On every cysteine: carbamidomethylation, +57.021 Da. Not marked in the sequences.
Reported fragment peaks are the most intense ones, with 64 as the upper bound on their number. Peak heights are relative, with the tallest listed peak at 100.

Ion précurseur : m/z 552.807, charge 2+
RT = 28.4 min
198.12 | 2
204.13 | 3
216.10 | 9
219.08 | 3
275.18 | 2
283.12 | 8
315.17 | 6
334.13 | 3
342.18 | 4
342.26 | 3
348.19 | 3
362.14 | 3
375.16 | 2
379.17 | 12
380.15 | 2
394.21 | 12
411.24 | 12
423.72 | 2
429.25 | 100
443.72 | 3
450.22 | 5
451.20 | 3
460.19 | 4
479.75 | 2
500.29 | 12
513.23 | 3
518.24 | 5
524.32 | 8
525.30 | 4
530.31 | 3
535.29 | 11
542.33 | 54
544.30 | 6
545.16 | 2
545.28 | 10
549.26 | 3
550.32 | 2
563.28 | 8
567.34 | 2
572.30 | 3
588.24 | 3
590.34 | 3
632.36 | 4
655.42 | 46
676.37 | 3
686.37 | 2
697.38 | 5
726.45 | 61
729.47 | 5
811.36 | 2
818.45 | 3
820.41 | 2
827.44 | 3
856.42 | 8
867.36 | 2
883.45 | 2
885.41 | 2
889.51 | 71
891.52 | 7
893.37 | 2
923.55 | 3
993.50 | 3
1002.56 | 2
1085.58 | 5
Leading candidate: SQYALLPQGK - 99%
Modifications: none
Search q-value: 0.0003
Measured neutral mass: 1103.599 Da
Cleavage: one end was not made by the enzyme
Order not shown by the fragments: S1-Q2, P7-Q8, G9-K10
Fragment ions:
198.12 | 2 = unassigned
204.13 | 3 = y2
216.10 | 9 = b2
219.08 | 3 = unassigned
275.18 | 2 = unassigned
283.12 | 8 = unassigned
315.17 | 6 = y3-NH3
334.13 | 3 = unassigned
342.18 | 4 = unassigned
342.26 | 3 = unassigned
348.19 | 3 = int YAL
362.14 | 3 = b3-NH3
375.16 | 2 = unassigned
379.17 | 12 = b3
380.15 | 2 = unassigned
394.21 | 12 = unassigned
411.24 | 12 = y4-H2O
423.72 | 2 = unassigned
429.25 | 100 = y4
443.72 | 3 = unassigned
450.22 | 5 = unassigned
451.20 | 3 = unassigned
460.19 | 4 = unassigned
479.75 | 2 = unassigned
500.29 | 12 = unassigned
513.23 | 3 = unassigned
518.24 | 5 = unassigned
524.32 | 8 = unassigned
525.30 | 4 = y5-NH3
530.31 | 3 = unassigned
535.29 | 11 = a5
542.33 | 54 = y5
544.30 | 6 = precursor-NH3 2+
545.16 | 2 = unassigned
545.28 | 10 = unassigned
549.26 | 3 = unassigned
550.32 | 2 = unassigned
563.28 | 8 = b5
567.34 | 2 = unassigned
572.30 | 3 = unassigned
588.24 | 3 = unassigned
590.34 | 3 = unassigned
632.36 | 4 = unassigned
655.42 | 46 = y6
676.37 | 3 = b6
686.37 | 2 = unassigned
697.38 | 5 = unassigned
726.45 | 61 = y7
729.47 | 5 = unassigned
811.36 | 2 = unassigned
818.45 | 3 = unassigned
820.41 | 2 = unassigned
827.44 | 3 = unassigned
856.42 | 8 = unassigned
867.36 | 2 = unassigned
883.45 | 2 = b8-H2O
885.41 | 2 = unassigned
889.51 | 71 = y8
891.52 | 7 = unassigned
893.37 | 2 = unassigned
923.55 | 3 = unassigned
993.50 | 3 = unassigned
1002.56 | 2 = unassigned
1085.58 | 5 = unassigned

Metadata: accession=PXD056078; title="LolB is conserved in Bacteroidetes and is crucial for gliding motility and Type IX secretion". The sample under study is from Flavobacterium johnsoniae. Protease used: trypsin. Analysis was carried out on timsTOF Pro.